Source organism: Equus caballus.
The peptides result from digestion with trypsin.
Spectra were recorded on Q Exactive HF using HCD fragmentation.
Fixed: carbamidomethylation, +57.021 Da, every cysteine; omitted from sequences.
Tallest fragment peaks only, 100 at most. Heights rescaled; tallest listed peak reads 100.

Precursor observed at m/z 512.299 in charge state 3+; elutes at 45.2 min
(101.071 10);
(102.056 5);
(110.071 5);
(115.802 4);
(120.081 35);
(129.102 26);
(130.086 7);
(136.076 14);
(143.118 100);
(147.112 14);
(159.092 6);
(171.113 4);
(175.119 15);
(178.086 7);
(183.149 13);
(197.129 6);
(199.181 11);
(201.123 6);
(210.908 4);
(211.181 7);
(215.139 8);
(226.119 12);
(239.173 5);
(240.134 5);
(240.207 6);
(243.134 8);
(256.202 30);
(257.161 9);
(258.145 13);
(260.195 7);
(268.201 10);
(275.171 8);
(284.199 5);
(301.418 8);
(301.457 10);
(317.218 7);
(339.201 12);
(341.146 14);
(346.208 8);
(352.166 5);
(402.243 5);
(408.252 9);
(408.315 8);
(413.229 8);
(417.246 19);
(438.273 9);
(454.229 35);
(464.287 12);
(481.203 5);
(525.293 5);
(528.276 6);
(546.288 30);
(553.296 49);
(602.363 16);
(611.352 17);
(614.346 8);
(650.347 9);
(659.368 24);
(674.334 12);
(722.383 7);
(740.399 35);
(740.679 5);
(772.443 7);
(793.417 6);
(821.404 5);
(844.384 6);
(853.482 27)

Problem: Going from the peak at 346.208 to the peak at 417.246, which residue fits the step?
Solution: Subtraction gives 71.038, which matches the residue mass of alanine (A) (71.037).

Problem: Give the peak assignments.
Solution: y1 +K at 147.112; y2 +Q at 275.171; y3 +A at 346.208; y4 +A at 417.246; y5 +E at 546.288; y6 +I at 659.368; b3 +DPQ at 341.146; b4 +L at 454.229; b5 +V at 553.296; b6 +P at 650.347; y1-H2O at 129.102; y1-NH3 at 130.086; y2-H2O at 257.161; y2-NH3 at 258.145; y5-H2O at 528.276; internal PQL at 339.201; internal PQLV at 438.273; Imm-Q at 101.071; Imm-E at 102.056

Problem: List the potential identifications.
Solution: DPQLVPILIEAAQK
ID confidence: 99%
Other contenders: none